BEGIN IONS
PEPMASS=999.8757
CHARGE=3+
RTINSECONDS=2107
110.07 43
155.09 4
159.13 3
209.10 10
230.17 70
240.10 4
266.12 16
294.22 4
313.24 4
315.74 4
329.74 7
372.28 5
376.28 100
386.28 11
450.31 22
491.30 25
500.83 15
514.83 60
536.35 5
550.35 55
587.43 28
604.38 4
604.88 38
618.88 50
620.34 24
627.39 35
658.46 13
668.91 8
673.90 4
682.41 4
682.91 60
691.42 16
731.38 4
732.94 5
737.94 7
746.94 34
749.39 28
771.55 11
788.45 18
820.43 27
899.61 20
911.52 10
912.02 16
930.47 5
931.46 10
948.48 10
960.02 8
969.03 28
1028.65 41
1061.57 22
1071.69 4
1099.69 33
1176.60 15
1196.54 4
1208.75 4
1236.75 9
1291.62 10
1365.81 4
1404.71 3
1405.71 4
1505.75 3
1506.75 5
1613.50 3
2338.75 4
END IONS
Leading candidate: (tmt)-K(tmt)ALQEAHQQTLDDLQAEEDK(tmt) (confidence 0.99)
Mods: a TMT 6/10/11-plex tag on the N-terminus, a TMT 6/10/11-plex tag on K1 and a TMT 6/10/11-plex tag on K20 | Formula: C120[13C]12H216N31[15N]3O44 | Mass error: +1.0 ppm | Explained intensity: 86% | Observed mass: 2996.605 Da | Residues the ladder does not order: none
Annotation:
ion	m/z
y_1 +K(tmt)	376.28
y_2 +D	491.30
y_3 +E	620.34
y_4 +E	749.39
y_5 +A	820.43
y_6 +Q	948.48
y_7 +L	1061.57
y_8 +D	1176.60
y_9 +D	1291.62
y_10 +L	1404.71
y_11 +T	1505.75
b_1 +(tmt)-K(tmt)	587.43
b_1++	294.22
b_2 +A	658.46
b_2++	329.74
b_3 +L	771.55
b_3++	386.28
b_4 +Q	899.61
b_4++	450.31
b_5 +E	1028.65
b_5++	514.83
b_6 +A	1099.69
b_6++	550.35
b_7 +H	1236.75
b_7++	618.88
b_8++ +Q	682.91
b_9++ +Q	746.94
b_12++ +TLD	911.52
b_13++ +D	969.03
y_4-H2O	731.38
y_6-H2O	930.47
y_6-NH3	931.46
b_8-H2O++	673.90
b_9-H2O++	737.94
b_10-H2O++	788.45
b_13-H2O++	960.02
a_6	1071.69
a_7	1208.75
internal-AH	209.10
internal-HQ	266.12
imm. H	110.07
intact tag	230.17
b_12++ isotope	912.02
y_10 isotope	1405.71
y_11 isotope	1506.75

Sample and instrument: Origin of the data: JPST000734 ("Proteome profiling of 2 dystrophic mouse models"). Sample: Mus musculus. The sample was digested using trypsin. Fragmentation was carried out by HCD, with Q Exactive as the instrument.